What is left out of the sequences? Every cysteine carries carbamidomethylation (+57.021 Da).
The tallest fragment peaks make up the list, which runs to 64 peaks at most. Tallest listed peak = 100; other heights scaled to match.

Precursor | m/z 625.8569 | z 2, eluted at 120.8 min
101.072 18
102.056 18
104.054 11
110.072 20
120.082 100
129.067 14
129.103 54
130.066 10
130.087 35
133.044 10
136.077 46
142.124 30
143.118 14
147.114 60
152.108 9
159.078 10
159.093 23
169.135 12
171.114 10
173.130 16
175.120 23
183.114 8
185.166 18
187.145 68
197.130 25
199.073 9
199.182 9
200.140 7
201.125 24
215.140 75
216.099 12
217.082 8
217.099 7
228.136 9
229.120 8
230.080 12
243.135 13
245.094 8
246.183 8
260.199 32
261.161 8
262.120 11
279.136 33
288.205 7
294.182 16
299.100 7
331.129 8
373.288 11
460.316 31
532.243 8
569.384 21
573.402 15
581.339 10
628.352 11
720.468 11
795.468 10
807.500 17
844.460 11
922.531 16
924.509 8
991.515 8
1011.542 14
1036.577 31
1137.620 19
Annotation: 147.114 is y1 +K, 260.199 is y2 +L, 373.288 is y3 +I, 460.316 is y4 +S, 573.402 is y5 +L, 720.468 is y6 +F, 807.500 is y7 +S, 922.531 is y8 +D, 1036.577 is y9 +N, 1137.620 is y10 +T, 215.140 is b2 +IT, 991.515 is b9, 129.103 is y1-H2O, 130.087 is y1-NH3, 197.130 is b2-H2O, 187.145 is a2, 173.130 is internal LS-CO, 183.114 is internal LS-H2O, 201.125 is internal LS, 216.099 is internal TN, 230.080 is internal ND, 261.161 is internal FL, 331.129 is internal TND, 120.082 is imm(F)
Top candidate: ITNDSFLSILK
Assignment confidence: 0.99
Runners-up: none in contention
Mods: none | Theoretical neutral mass: 1249.6918 Da | Error: +5.9 ppm | Intensity explained: 56% | From protein: Arf family guanine nucleotide exchange factor (GEA2, A0A1D8PJ74) | Measured neutral mass: 1249.699 Da

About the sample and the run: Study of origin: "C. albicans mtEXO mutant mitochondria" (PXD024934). Source species: Candida albicans. Sample conditions: material: isolated mitochondria; extract: FASP trypsin digest. The protease here was trypsin. MS2 spectra: HCD, acquired on LTQ Orbitrap Elite.